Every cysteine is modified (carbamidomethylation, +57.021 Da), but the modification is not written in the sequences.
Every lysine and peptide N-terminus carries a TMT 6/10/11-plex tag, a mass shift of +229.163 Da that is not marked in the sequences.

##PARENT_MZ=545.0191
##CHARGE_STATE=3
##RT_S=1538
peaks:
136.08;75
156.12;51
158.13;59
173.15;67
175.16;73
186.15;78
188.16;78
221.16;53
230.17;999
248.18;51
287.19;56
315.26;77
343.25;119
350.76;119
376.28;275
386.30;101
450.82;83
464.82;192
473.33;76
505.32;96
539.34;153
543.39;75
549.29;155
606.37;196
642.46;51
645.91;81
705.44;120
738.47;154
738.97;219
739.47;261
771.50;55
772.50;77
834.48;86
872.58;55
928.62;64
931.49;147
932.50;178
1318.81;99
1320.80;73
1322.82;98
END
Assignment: LKVEVTEK
Estimated confidence: high
Modifications: only the fixed ones | Chemical formula: C66[13C]12H136N13[15N]3O20 | Calculated mass: 1632.0430 Da | Mass error: -4.6 ppm | Intensity explained: 47% | Cleavages seen: 7 of 7 | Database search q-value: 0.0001 | Protein match: Complement C3a, tandem duplicate 3 (c3a.3, F1QX13) | Species: Danio rerio | Order taken from the database: none
Labelled peaks: 230.17 = cleaved tag, 315.26 = a1+, 343.25 = b1+, 350.76 = b2++, 376.28 = y1+, 464.82 = b4++, 505.32 = y2+, 606.37 = y3+, 645.91 = y7++, 705.44 = y4+, 834.48 = y5+, 928.62 = b4+

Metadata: Sample origin: Danio rerio. Protease used: trypsin. The measurements were made on Q Exactive.